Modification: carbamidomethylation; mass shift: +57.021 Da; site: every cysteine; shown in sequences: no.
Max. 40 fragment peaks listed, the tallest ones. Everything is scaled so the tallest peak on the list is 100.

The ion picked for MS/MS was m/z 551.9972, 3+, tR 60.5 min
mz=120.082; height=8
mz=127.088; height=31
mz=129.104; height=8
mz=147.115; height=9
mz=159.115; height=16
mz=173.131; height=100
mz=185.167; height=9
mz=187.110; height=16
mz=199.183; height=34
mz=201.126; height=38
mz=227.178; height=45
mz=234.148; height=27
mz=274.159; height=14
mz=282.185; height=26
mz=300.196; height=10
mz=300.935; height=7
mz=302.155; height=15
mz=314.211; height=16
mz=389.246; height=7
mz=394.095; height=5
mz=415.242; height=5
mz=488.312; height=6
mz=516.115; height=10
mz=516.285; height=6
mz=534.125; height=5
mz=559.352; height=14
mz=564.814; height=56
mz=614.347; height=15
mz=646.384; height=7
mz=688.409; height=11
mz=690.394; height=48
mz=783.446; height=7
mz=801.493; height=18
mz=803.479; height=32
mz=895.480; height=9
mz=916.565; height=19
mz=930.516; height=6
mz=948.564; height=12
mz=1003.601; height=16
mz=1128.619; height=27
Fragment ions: Imm-F = 120.082, y1-H2O = 129.104, y1 = 147.115, a2 = 173.131, int. IL-CO = 199.183, b2 = 201.126, int. IL = 227.178, y2 = 234.148, b3 = 314.211, y9++ = 516.285, y10++ = 564.814, y11++ = 614.347, y6 = 646.384, y7 = 783.446, y8 = 930.516, y10 = 1128.619
Candidate: SILLVPTFHALLDSK
Match probability: 0.99
Modifications: none | Calculated monoisotopic mass: 1652.9501 Da | Mass error: +11.9 ppm | Cleavages seen: 10 of 14 | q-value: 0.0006 | Observed mass: 1652.970 Da | Peptide ends: one end was not made by the enzyme | Residues whose order the peaks leave open: S1-I2, A10-D13

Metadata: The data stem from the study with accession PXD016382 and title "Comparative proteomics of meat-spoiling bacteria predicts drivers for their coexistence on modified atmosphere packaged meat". Conditions of this sample: material: bacterial cells; medium: meat simulation medium; time: exponential growth phase. Proteins were cut into peptides with trypsin. For these measurements the instrument was Q Exactive HF-X and fragmentation was done by HCD.